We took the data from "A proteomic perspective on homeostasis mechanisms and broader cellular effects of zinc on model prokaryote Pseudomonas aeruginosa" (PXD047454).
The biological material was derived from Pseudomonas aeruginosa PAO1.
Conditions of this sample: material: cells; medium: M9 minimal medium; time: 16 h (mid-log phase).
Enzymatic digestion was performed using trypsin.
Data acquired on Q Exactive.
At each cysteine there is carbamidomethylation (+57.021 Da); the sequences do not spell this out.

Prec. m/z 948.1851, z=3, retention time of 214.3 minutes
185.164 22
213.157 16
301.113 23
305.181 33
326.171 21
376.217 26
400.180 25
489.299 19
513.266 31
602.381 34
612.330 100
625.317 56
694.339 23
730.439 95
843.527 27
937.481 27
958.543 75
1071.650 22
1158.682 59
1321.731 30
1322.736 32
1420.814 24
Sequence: IVDGQVPDLLADSVVYSLDLGALLAGTK - 0.99
Mods: none
Molecular formula: C128H212N30O42
Share of listed intensity explained: 97%
Bonds covered: 15 of 27
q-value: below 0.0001
Protein match: ATP-binding protease component ClpA (clpA, Q9I0L8)
Location: 236-263
Observed mass: 2841.533 Da
Residues whose order the peaks leave open: I1-V2, D3-Q5, P7-L9, L10-V14, G21-A22, G26-K28
Annotated peaks:
185.164	a2
213.157	b2
301.113	int DGQ
305.181	y3
326.171	int PDL
376.217	y4
400.180	int VDGQ
489.299	y5
513.266	b5
602.381	y6
612.330	b6
625.317	int PDLLAD
730.439	y8
843.527	y9
937.481	b9
958.543	y10
1071.650	y11
1158.682	y12
1321.731	y13
1322.736	y13 M+1
1420.814	y14